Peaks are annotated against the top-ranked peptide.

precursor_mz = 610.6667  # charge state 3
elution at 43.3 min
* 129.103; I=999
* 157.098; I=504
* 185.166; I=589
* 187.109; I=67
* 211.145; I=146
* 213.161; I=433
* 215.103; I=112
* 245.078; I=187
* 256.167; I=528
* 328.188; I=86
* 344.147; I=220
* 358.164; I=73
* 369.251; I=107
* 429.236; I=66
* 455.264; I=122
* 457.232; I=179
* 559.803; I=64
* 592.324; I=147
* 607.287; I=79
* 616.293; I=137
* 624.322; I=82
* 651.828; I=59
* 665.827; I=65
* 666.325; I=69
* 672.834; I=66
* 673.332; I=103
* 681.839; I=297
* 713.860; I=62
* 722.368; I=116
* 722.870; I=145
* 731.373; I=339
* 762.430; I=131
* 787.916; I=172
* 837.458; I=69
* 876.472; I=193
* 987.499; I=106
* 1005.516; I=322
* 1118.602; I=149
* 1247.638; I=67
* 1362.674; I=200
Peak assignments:
a2+	129.10
b3+	256.17
b2+	157.10
y2-H2O+	213.16
y13++	731.37
y9+	1005.52
y12++	681.84
VDE internal	344.15
y12+	1362.67
y8+	876.47
DE internal	245.08
LVDE internal	457.23
y14++	787.92
y10+	1118.60
y5+	592.32
y13-H2O++ 13C	722.87
y7+	762.43
y4+	455.26
y13-H2O++	722.37
VD internal	215.10
b4+	369.25
y9-H2O+	987.50
y12-NH3++	673.33
LVD internal	328.19
y11++	624.32
DEI internal	358.16
y15++	837.46
SV internal	187.11
y11+	1247.64
y12-H2O++	672.83
y10++	559.80
Best candidate: GVVLVDEIENGLHHSVL (very high)
Modifications: none
Monoisotopic mass: 1828.9683 Da
Error: +5.4 ppm
Backbone bonds with an ion: 11 of 16
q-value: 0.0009
Protein match: AAA family ATPase (GFC01_00425, A0A6N7IMD9)
Peptide ends: one end was not made by the enzyme
Order taken from the database: G1-V2, G11-L12, H14-L17

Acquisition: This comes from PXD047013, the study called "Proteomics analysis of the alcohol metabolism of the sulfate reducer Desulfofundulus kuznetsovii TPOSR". The biological material was derived from Desulfofundulus sp. TPOSR. Sample details: strain: TPOSR (DSM 110707); genome: GCF_011393055.1; material: cells; treatment: methanol (20 mM) as electron donor; time: mid-exponential phase. enzyme=trypsin. MS instrument: Orbitrap Exploris 480 | fragmentation: HCD.